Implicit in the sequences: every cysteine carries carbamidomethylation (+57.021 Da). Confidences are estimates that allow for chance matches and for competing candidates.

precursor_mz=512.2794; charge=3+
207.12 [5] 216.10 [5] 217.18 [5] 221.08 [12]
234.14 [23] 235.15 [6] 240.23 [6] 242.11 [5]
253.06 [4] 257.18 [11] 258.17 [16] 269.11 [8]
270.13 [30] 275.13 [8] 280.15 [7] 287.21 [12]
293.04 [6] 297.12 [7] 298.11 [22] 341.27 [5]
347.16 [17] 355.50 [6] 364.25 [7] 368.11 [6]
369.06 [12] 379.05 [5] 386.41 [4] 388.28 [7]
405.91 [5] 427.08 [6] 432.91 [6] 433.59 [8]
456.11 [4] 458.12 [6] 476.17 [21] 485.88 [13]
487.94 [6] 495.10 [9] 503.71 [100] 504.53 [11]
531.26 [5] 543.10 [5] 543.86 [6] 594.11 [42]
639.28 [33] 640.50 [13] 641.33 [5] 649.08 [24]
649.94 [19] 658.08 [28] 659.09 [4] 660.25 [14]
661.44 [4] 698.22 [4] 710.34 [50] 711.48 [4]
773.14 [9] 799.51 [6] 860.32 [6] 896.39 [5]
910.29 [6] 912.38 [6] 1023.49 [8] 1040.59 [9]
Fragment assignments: y2 at 275.13; y3 at 388.28; y6(2+) at 379.05; y8(2+) at 485.88; y10(2+) at 594.11; y11(2+) at 658.08; b2 at 221.08; y2-H2O at 257.18; y2-NH3 at 258.17; y11-H2O(2+) at 649.08
What it could be:
1. GYQTDVDRIVIQK (confidence 99%)
PTMs: none; Error: +0.8 ppm; Matched intensity: 21%; Backbone bonds with an ion: 6 of 12; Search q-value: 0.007; Protein's organism: Bacillus subtilis; Neutral mass: 1533.816 Da; Residues the ladder does not order: G1-Y2, T4-D5, V6-D7, R8-V10, Q12-K13

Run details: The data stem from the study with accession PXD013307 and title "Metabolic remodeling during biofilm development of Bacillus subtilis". The sample was taken from Bacillus subtilis subsp. subtilis NCIB 3610 = ATCC 6051 = DSM 10. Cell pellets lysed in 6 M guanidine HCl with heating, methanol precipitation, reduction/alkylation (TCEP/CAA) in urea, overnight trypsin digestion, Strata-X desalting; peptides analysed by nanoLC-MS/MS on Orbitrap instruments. Experimental condition: strain: NCIB 3610; material: pellicle biofilm cells; time: 32 h. The digestion used trypsin. The experiment used HCD for fragmentation. Fragment masses are of low resolution, good to about 0.5 m/z.